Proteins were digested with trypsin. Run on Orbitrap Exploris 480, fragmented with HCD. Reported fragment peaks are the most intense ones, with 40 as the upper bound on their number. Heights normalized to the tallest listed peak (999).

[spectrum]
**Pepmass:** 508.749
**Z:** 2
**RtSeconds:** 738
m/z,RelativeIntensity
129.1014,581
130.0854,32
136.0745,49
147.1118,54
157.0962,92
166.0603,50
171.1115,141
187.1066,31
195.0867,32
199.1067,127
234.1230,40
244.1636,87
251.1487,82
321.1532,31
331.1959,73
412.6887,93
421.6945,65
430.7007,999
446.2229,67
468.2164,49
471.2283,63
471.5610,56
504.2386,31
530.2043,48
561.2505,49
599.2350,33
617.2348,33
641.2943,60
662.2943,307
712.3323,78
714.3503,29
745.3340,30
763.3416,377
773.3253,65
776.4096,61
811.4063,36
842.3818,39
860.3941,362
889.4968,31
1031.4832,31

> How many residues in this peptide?
Its length is 10 residues.

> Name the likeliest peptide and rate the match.
GVPTTDDSPK, probability 99%

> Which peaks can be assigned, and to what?
147.1118	y1
244.1636	y2
331.1959	y3
446.2229	y4
561.2505	y5
662.2943	y6
763.3416	y7
860.3941	y8
430.7007	y8^2
157.0962	b2
773.3253	b8
130.0854	y1-NH3
745.3340	y7-H2O
842.3818	y8-H2O
421.6945	y8-H2O^2
471.2283	y9-H2O^2
129.1014	a2
171.1115	int PT-CO
199.1067	int PT
530.2043	int PTTDD
617.2348	int PTTDDS

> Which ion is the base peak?
For m/z 430.7007, the assignment is y8^2: the last 8 residues (PTTDDSPK), charge 2+.

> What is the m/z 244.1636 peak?
Assignment for m/z 244.1636: y2, i.e. the last 2 residues (PK), charge 1+.